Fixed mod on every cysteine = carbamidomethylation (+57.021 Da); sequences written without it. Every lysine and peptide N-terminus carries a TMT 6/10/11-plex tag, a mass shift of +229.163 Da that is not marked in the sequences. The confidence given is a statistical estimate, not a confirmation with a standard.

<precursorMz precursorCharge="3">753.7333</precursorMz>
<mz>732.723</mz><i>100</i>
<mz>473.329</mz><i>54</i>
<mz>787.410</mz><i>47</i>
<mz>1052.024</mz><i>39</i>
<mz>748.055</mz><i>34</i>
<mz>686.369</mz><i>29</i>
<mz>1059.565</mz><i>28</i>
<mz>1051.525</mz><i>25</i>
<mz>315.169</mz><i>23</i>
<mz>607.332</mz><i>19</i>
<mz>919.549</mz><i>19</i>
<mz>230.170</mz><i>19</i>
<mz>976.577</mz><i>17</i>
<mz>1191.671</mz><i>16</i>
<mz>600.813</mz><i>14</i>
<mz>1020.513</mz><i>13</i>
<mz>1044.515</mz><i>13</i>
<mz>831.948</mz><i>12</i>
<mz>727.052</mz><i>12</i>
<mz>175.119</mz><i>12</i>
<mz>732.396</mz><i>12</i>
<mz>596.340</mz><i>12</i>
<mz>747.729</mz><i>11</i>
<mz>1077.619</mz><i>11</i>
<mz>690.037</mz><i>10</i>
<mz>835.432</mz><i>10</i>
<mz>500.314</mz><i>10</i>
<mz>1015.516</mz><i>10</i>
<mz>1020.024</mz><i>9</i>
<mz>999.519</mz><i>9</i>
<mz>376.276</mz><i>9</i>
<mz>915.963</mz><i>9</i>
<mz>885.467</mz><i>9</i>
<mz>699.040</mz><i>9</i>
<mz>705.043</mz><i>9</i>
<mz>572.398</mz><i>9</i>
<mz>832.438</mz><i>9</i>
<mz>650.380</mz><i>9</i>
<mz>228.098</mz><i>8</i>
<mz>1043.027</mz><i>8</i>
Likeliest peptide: AQAADASAERPVCLVTGASR
Confidence: 90%
Modifications: only the fixed ones
Monoisotopic mass: 2258.1640 Da
Backbone bonds with an ion: 7 of 19
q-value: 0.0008
Protein: 3-oxoacyl-[acyl-carrier-protein] reductase (CHLRE_03g172000v5, Q84X75)
Identified fragments:
- y15++, 787.410
- precursor-NH3+++, 748.055
- b5+, 686.369
- y10+, 1059.565
- intact tag, 230.170
- b10++, 600.813
- b9+, 1044.515
- y1+, 175.119
- precursor-H2O+++, 747.729
- b14++, 835.432
- b18++, 999.519
- y18++, 915.963
- b19++, 1043.027

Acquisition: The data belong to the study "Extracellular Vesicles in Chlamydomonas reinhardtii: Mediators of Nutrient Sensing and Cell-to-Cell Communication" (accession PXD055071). The biological source of the sample is Chlamydomonas reinhardtii. Experimental condition: material: extracellular vesicles from culture medium. The proteins were cleaved with trypsin. How were the spectra acquired? On Orbitrap Fusion, using HCD.